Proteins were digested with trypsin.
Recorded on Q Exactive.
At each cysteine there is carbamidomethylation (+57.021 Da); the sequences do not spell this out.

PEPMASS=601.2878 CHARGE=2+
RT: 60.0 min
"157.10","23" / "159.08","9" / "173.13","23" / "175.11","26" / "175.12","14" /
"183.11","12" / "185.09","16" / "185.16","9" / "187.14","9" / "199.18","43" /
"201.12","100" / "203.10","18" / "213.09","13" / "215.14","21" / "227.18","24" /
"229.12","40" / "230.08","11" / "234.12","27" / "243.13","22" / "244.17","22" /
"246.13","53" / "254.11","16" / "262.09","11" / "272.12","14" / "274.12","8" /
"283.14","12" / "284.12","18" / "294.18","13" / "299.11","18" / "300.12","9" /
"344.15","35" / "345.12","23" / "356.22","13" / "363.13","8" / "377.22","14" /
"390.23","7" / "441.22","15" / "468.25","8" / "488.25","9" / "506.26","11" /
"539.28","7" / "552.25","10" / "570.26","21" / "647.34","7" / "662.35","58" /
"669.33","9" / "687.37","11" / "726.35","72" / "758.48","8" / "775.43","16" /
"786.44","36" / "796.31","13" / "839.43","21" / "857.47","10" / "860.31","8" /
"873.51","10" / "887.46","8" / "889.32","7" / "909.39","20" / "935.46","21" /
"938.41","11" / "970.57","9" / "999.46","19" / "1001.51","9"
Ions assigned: 175.11 is a2, 185.09 is b2-H2O, 203.10 is b2, 294.18 is y2, 345.12 is b3-H2O, 363.13 is b3, 377.22 is y3-CH4SO, 441.22 is y3, 506.26 is y4-CH4SO, 552.25 is y4-H2O, 570.26 is y4, 662.35 is y6-CH4SO, 669.33 is y5, 726.35 is y6, 775.43 is y7-CH4SO, 839.43 is y7, 935.46 is y8-CH4SO, 999.46 is y8
Assignment: TTCIGVEM[Oxidation]FK 99%
PTMs: oxidation on M8
Chemical formula: C51H84N12O17S2
Precursor mass error: +7.6 ppm
Share of listed intensity explained: 32%
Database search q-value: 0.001
Measured neutral mass: 1200.561 Da
Order not fixed by the main ion series: F9-K10